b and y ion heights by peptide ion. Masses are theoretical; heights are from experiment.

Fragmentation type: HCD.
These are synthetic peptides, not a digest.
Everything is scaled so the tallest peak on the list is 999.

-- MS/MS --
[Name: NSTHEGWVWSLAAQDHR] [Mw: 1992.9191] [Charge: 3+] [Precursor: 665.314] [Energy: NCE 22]
m/z                 relative abundance  Ion
175.119             120                 y(1)
202.082             130                 b(2)
278.135             30                  y(4)++
312.178             260                 y(2)
313.654             150                 y(5)++
349.172             210                 y(6)++
405.714             220                 y(7)++
427.205             130                 y(3)
440.189             40                  b(4)
449.230             300                 y(8)++
456.204             90                  b(8)++
542.270             430                 y(9)++
549.244             260                 b(9)++
555.263             310                 y(4)
569.231             140                 b(5)
591.804             30                  y(10)++
592.760             390                 b(10)++
626.300             919                 y(5)
649.302             150                 b(11)++
684.820             320                 b(12)++
697.338             999                 y(6)
713.355             260                 y(12)++
720.339             80                  b(13)++
777.876             250                 y(13)++
810.422             360                 y(7)
812.332             180                 b(7)
841.882             80                  b(15)++
846.406             430                 y(14)++
896.929             190                 y(15)++
897.454             669                 y(8)
910.411             110                 b(16)++
911.401             659                 b(8)
1083.533            100                 y(9)
1097.480            120                 b(9)
1184.512            90                  b(10)

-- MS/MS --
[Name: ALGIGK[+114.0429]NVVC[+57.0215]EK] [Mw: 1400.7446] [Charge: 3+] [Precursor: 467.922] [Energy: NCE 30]
m/z                 relative abundance  Ion
147.113             160                 y(1)
185.128             460                 b(2)
242.150             190                 b(3)
268.131             20                  y(4)++
276.155             180                 y(2)
317.665             20                  y(5)++
355.234             20                  b(4)
436.186             829                 y(3)
495.755             250                 y(7)++
524.266             569                 y(8)++
535.254             999                 y(4)
580.808             270                 y(9)++
609.319             440                 y(10)++
634.323             320                 y(5)
654.393             30                  b(6)
665.861             110                 y(11)++
748.366             749                 y(6)
768.436             40                  b(7)
990.504             90                  y(7)
1047.525            420                 y(8)

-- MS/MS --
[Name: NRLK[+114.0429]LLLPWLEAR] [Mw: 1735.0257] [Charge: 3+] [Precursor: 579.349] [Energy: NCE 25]
m/z                 relative abundance  Ion
175.119             20                  y(1)
246.156             30                  y(2)
271.151             20                  b(2)
370.232             40                  b(5)++
375.199             30                  y(3)
384.235             20                  b(3)
386.211             709                 y(6)++
426.774             220                 b(6)++
442.753             70                  y(7)++
483.316             420                 b(7)++
488.283             90                  y(4)
531.843             30                  b(8)++
624.882             30                  b(9)++
626.373             40                  b(4)
674.362             80                  y(5)
681.424             20                  b(10)++
739.457             80                  b(5)
771.415             999                 y(6)
852.541             180                 b(6)
884.499             90                  y(7)
965.625             390                 b(7)
997.583             30                  y(8)

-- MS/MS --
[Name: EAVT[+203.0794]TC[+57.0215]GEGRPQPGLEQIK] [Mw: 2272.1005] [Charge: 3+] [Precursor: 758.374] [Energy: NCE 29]
m/z                 relative abundance  Ion
147.113             10                  y(1)
201.087             60                  b(2)
260.197             20                  y(2)
300.155             30                  b(3)
388.255             20                  y(3)
517.298             10                  y(4)
611.849             10                  y(11)++
704.881             40                  y(13)++
784.456             40                  y(7)
784.896             50                  y(14)++
835.420             40                  y(15)++
1009.568            30                  y(9)
1037.018            999                 y(17)++
1222.690            10                  y(11)

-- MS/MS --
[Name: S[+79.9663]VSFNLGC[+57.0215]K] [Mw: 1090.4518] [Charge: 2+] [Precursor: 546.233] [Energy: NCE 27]
m/z                 relative abundance  Ion
147.113             190                 y(1)
267.074             170                 b(2)
307.143             140                 y(2)
354.106             90                  b(3)
364.165             430                 y(3)
413.200             50                  y(7)++
477.249             280                 y(4)
591.292             569                 y(5)
738.360             360                 y(6)
825.392             999                 y(7)
924.461             10                  y(8)

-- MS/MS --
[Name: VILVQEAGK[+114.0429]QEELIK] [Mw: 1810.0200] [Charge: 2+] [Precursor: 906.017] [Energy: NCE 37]
m/z                 relative abundance  Ion
147.113             150                 y(1)
213.160             999                 b(2)
260.197             100                 y(2)
326.244             410                 b(3)
373.281             50                  y(3)
425.312             30                  b(4)
502.324             70                  y(4)
631.366             100                 y(5)
759.425             100                 y(6)
1001.563            40                  y(7)
1058.584            150                 y(8)
1129.621            160                 y(9)
1258.664            130                 y(10)
1386.722            70                  y(11)
1485.791            40                  y(12)